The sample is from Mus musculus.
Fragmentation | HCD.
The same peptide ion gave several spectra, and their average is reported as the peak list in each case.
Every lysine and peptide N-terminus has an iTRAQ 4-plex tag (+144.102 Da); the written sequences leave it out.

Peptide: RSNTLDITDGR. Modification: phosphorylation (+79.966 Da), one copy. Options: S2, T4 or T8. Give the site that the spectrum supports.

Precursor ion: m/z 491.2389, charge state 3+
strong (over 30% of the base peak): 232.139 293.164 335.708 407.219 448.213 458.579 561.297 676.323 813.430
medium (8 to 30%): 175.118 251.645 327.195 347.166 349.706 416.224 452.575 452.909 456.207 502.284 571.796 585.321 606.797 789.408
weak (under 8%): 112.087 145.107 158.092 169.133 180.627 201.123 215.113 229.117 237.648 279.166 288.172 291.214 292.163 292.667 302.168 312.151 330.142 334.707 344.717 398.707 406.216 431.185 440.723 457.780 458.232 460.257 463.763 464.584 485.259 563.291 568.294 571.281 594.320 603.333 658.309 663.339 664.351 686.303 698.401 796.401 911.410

The modification must be on T4, not on S2, to fit b3++ at 251.645 and b3 at 502.284. Take y4 at 448.213, y5 at 561.297 and y6 at 676.323: this evidence fits T4 and not T8. Site = T4; peptide = RSNT(ph)LDITDGR.

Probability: 0.99
Peak identities:
* 112.087 = R-NH3 immonium
* 145.107 = tag ion
* 158.092 = y1-NH3
* 175.118 = y1
* 201.123 = internal LD-CO
* 215.113 = y2-NH3
* 229.117 = internal LD
* 232.139 = y2
* 251.645 = b3++
* 293.164 = b4-H3PO4++
* 330.142 = y3-NH3
* 347.166 = y3
* 349.706 = b5-H3PO4++
* 407.219 = b6-H3PO4++
* 431.185 = y4-NH3
* 448.213 = y4
* 456.207 = b6++
* 458.579 = prec-H3PO4+++
* 463.763 = b7-H3PO4++
* 485.259 = b3-NH3
* 502.284 = b3
* 561.297 = y5
* 571.796 = b9-H3PO4++
* 585.321 = b4-H3PO4
* 658.309 = y6-H2O
* 676.323 = y6
* 698.401 = b5-H3PO4
* 789.408 = y7
* 813.430 = b6-H3PO4
* 911.410 = b6